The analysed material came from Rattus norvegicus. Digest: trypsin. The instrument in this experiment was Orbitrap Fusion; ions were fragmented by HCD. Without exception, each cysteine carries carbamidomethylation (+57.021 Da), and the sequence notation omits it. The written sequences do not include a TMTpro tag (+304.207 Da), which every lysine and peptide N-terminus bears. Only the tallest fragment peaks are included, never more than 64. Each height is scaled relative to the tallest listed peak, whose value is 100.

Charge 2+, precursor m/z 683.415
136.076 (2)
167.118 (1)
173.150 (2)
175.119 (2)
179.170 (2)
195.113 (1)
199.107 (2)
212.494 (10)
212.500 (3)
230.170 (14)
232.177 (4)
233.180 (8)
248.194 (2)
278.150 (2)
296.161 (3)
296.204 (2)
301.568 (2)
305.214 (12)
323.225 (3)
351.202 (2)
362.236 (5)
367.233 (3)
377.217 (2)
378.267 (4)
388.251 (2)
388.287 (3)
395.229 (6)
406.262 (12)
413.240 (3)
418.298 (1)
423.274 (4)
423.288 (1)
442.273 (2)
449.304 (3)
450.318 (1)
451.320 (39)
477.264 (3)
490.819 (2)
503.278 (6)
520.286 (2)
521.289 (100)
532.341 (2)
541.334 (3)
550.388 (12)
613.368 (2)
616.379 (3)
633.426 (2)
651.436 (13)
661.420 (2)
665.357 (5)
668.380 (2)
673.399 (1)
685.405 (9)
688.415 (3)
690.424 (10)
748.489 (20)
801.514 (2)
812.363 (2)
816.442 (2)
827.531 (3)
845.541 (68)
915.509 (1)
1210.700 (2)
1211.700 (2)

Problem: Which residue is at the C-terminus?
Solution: K = lysine.

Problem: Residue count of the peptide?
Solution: Length: 7 residues.

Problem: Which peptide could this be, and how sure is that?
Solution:
1. TDPPTVK (high, 99%)

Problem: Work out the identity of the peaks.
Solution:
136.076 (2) [?]
167.118 (1) [PP-CO internal]
173.150 (2) [?]
175.119 (2) [?]
179.170 (2) [?]
195.113 (1) [PP internal]
199.107 (2) [PT internal]
212.494 (10) [?]
212.500 (3) [?]
230.170 (14) [?]
232.177 (4) [?]
233.180 (8) [?]
248.194 (2) [?]
278.150 (2) [PPT-H2O internal]
296.161 (3) [PPT internal]
296.204 (2) [?]
301.568 (2) [?]
305.214 (12) [cleaved tag]
323.225 (3) [?]
351.202 (2) [?]
362.236 (5) [?]
367.233 (3) [?]
377.217 (2) [?]
378.267 (4) [a1]
388.251 (2) [?]
388.287 (3) [?]
395.229 (6) [PPTV internal]
406.262 (12) [b1]
413.240 (3) [?]
418.298 (1) [?]
423.274 (4) [y5²⁺]
423.288 (1) [?]
442.273 (2) [?]
449.304 (3) [?]
450.318 (1) [?]
451.320 (39) [y1]
477.264 (3) [?]
490.819 (2) [?]
503.278 (6) [b2-H2O]
520.286 (2) [?]
521.289 (100) [b2]
532.341 (2) [?]
541.334 (3) [?]
550.388 (12) [y2]
613.368 (2) [?]
616.379 (3) [?]
633.426 (2) [y3-H2O]
651.436 (13) [y3]
661.420 (2) [?]
665.357 (5) [?]
668.380 (2) [?]
673.399 (1) [?]
685.405 (9) [?]
688.415 (3) [?]
690.424 (10) [?]
748.489 (20) [y4]
801.514 (2) [?]
812.363 (2) [?]
816.442 (2) [b5]
827.531 (3) [y5-H2O]
845.541 (68) [y5]
915.509 (1) [b6]
1210.700 (2) [?]
1211.700 (2) [?]

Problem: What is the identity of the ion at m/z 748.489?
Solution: The peak at m/z 748.489 belongs to y4, i.e. the last 4 residues (PTVK), charge 1+.

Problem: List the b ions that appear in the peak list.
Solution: b1, b2, b5 and b6.